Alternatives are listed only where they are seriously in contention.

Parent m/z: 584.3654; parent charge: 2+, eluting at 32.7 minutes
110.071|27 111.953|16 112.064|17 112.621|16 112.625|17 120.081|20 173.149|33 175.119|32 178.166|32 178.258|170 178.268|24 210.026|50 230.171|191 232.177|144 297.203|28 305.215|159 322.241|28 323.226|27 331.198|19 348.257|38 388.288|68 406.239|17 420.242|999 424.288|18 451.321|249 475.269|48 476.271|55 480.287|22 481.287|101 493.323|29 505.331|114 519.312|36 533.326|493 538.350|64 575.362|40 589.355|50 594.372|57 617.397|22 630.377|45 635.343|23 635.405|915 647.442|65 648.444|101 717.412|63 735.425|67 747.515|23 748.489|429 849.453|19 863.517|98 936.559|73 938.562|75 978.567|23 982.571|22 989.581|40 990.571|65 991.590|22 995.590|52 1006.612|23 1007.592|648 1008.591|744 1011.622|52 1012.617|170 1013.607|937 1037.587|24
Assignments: nothing assigned
Putative peptide: no peptide assigned
Precursor neutral mass: 1166.716 Da

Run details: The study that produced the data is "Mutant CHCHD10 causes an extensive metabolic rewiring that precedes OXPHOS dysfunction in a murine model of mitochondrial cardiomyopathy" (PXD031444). Source species: Mus musculus. Conditions of this sample: material: heart. Protease used: trypsin. Precursors were fragmented using HCD; instrument: Orbitrap Fusion Lumos.